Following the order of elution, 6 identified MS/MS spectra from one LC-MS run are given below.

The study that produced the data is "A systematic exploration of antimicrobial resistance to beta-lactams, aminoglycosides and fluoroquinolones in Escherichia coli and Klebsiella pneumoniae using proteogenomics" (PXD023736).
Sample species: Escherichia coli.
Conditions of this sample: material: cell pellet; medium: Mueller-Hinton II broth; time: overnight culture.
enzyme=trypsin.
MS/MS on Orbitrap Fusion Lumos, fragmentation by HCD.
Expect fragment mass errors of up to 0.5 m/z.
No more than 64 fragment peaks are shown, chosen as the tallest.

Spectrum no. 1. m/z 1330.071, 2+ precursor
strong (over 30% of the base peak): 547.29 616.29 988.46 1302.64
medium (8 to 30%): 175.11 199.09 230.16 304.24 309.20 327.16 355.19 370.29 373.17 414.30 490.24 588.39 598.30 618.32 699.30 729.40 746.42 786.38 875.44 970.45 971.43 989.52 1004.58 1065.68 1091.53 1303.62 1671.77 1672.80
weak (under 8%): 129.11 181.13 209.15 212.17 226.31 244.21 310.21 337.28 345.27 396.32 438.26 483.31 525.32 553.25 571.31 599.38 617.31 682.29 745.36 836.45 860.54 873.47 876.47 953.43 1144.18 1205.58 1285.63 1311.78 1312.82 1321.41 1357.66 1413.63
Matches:
#1 KDEPTQSSDPGSQPNSEEQAGGEER, confident, 99%
Explained intensity: 70% | Measured neutral mass: 2658.127 Da
What each peak is: 175.11 y1; 226.31 b2-H2O; 244.21 b2; 304.24 y2; 345.27 a3; 355.19 b3-H2O; 373.17 b3; 490.24 y4; 547.29 y5; 553.25 b5-H2O; 571.31 b5; 618.32 y6; 682.29 b6-NH3; 699.30 b6; 729.40 y7-NH3; 746.42 y7; 786.38 b7; 836.45 y16²⁺; 873.47 b8; 875.44 y8; 876.47 y8 13C; 970.45 b9-H2O; 988.46 b9; 989.52 b9 13C; 1004.58 y9; 1091.53 y10; 1144.18 y22²⁺; 1205.58 y11; 1285.63 y12-NH3; 1302.64 y12; 1303.62 y12 13C; 1357.66 b13; 1413.63 y13-NH3; 1671.77 y16; 1672.80 y16 13C

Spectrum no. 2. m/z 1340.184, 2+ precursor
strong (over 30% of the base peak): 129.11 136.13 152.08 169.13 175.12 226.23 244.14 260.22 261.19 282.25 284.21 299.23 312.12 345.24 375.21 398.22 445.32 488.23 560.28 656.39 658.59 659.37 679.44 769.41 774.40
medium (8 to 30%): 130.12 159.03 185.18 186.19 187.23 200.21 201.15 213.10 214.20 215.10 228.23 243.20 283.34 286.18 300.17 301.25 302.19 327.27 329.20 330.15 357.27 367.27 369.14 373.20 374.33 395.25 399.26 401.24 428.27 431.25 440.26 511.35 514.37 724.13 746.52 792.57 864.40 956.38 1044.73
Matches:
#1 SGDIDPAIIFHLHDTLGMSVDAINK, fairly confident, 90%
Explained intensity: 31% | Measured neutral mass: 2678.353 Da
What each peak is: 129.11 y1-H2O; 243.20 y2-H2O; 260.22 b3; 261.19 y2; 345.24 a4; 357.27 y3-NH3; 373.20 b4; 374.33 y3; 428.27 y4-NH3; 445.32 y4; 488.23 b5; 560.28 y5; 656.39 b7; 746.52 y7; 769.41 b8; 864.40 b9-H2O

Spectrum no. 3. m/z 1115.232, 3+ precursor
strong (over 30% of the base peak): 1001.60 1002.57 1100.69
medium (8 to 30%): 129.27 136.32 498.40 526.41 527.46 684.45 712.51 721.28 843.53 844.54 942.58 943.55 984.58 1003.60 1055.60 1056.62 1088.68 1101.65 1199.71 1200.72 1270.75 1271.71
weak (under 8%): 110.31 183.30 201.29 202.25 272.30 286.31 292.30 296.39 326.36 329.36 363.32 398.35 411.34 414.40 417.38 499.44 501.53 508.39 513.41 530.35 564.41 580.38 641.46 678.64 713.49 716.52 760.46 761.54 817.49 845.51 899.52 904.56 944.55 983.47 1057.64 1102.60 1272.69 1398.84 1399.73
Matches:
#1 GMLSHWMVIKDGIISNYQAVVPSTWNSGPR, confident, 99%
Explained intensity: 72% | Measured neutral mass: 3342.674 Da
What each peak is: 110.31 imm(H); 136.32 imm(Y); 272.30 y2; 329.36 y3; 398.35 y4-H2O; 498.40 a5; 501.53 y9²⁺; 508.39 b5-H2O; 513.41 y5-NH3; 526.41 b5; 530.35 y5; 678.64 b12²⁺; 684.45 a6; 712.51 b6; 713.49 b6 13C; 716.52 y6; 817.49 y7; 843.53 b7; 844.54 b7 13C; 904.56 y8; 942.58 b8; 943.55 b8 13C; 984.58 y9-NH3; 1001.60 y9; 1002.57 y9 13C; 1055.60 b9; 1056.62 b9 13C; 1100.69 y10; 1101.65 y10 13C; 1199.71 y11; 1200.72 y11 13C; 1270.75 y12; 1271.71 y12 13C; 1398.84 y13; 1399.73 y13 13C

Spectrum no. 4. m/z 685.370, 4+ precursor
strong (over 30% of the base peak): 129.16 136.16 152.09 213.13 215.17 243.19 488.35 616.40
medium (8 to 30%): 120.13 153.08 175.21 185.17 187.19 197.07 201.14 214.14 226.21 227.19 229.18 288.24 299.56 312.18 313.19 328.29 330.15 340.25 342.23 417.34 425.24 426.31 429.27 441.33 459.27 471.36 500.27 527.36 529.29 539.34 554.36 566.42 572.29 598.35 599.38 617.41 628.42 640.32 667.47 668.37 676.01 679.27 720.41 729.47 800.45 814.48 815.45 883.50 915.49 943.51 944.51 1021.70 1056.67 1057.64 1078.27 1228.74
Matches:
#1 LEVNKLGEELDAAKAELDALQAEIR, confident, 99%
Explained intensity: 32% | Measured neutral mass: 2737.451 Da
What each peak is: 175.21 y1; 215.17 a2; 243.19 b2; 288.24 y2; 342.23 b3; 417.34 y3; 488.35 y4; 566.42 b5-H2O; 598.35 y5-H2O; 599.38 y5-NH3; 616.40 y5; 617.41 y5 13C; 679.27 y12²⁺; 729.47 y6; 800.45 y7; 883.50 b8; 915.49 y8; 1021.70 y19²⁺; 1078.27 y20²⁺; 1228.74 y11

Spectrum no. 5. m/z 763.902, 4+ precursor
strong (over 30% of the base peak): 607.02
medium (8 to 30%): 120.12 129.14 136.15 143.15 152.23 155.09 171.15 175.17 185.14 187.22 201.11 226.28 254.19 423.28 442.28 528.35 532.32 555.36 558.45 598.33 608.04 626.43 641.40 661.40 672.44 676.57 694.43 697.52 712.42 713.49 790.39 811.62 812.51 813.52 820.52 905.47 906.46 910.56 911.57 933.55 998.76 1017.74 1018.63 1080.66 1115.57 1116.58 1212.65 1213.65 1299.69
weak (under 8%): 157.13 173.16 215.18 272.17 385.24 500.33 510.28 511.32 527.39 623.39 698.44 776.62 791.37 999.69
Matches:
#1 SGVGGGILAVVPGVMGIAAFSPPLDEEGNSVR, fairly confident, 90%
Explained intensity: 58% | Measured neutral mass: 3051.579 Da
What each peak is: 120.12 imm(F); 157.13 y1-H2O; 175.17 y1; 500.33 a7; 510.28 b7-H2O; 511.32 b7-NH3; 528.35 b7; 532.32 y5; 558.45 y10²⁺; 607.02 y11²⁺; 623.39 b8-H2O; 641.40 b8; 661.40 y6; 676.57 b16²⁺; 694.43 b9-H2O; 712.42 b9; 713.49 b9 13C; 790.39 y7; 791.37 y7 13C; 811.62 b10; 905.47 y8; 906.46 y8 13C; 910.56 b11; 911.57 b11 13C; 1115.57 y10; 1116.58 y10 13C; 1212.65 y11; 1213.65 y11 13C; 1299.69 y12

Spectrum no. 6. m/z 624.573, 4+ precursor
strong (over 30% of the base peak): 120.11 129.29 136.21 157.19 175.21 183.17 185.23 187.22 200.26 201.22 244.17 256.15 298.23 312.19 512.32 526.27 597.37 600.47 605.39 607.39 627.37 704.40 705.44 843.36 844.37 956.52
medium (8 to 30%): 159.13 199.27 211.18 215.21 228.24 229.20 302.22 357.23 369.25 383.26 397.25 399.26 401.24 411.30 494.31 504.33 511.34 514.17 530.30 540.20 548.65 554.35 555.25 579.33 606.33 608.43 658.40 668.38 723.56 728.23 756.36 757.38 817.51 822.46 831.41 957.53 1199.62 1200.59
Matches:
#1 EVSVDVDALLAAINEISESEVHR, confident, 99%
Explained intensity: 31% | Measured neutral mass: 2494.263 Da
What each peak is: 175.21 y1; 201.22 a2; 211.18 b2-H2O; 229.20 b2; 312.19 y2; 397.25 b4-H2O; 411.30 y3; 530.30 b5; 540.20 y4; 600.47 y10²⁺; 627.37 y5; 728.23 y13²⁺; 756.36 y6; 843.36 y7; 844.37 y7 13C; 956.52 y8; 957.53 y8 13C; 1199.62 y10